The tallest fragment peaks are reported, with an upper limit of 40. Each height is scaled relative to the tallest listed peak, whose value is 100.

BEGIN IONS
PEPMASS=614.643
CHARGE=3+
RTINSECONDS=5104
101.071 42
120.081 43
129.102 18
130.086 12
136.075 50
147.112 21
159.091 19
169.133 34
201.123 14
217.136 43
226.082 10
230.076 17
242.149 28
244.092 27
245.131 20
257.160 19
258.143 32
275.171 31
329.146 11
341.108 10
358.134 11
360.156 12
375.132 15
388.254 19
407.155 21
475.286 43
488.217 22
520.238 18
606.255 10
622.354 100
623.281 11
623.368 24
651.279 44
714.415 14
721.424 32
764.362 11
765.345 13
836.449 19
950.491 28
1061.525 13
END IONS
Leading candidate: LMDQYLQNDVFSIQK
Certainty: very high, 99%
Lower-ranked matches: nothing close
Bonds covered: 13 of 14 | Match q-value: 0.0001 | Observed mass: 1840.907 Da | Order not fixed by the main ion series: L1-M2
Identified fragments: 147.112 y1, 275.171 y2, 388.254 y3, 475.286 y4, 622.354 y5, 721.424 y6, 836.449 y7, 950.491 y8, 245.131 b2, 360.156 b3, 488.217 b4, 651.279 b5, 764.362 b6, 129.102 y1-H2O, 130.086 y1-NH3, 257.160 y2-H2O, 258.143 y2-NH3, 1061.525 y9-NH3, 217.136 a2, 623.281 a5, 201.123 SI internal, 230.076 ND internal, 242.149 LQ internal, 244.092 DQ internal, 329.146 NDV internal, 358.134 QND internal, 375.132 MDQ internal, 407.155 DQY internal, 520.238 DQYL internal, 101.071 immonium Q, 120.081 immonium F, 136.075 immonium Y

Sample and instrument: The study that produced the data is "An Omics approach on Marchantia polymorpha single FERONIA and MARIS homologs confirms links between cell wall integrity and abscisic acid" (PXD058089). Sample: Marchantia polymorpha. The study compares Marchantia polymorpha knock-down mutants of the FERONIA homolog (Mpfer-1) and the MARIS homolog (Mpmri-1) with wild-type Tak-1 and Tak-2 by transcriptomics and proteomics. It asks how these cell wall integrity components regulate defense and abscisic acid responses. Sample details: run type: fraction series; material: thallus with rhizoids; pooled conditions: Tak-1, Tak-2, Mpfer-1, Mpmri-1; extract: strong cation exchange fractionation; fraction: SCX fraction 7. The proteins were cleaved with trypsin. Instrument used: Q Exactive Plus. Fragmentation used: HCD.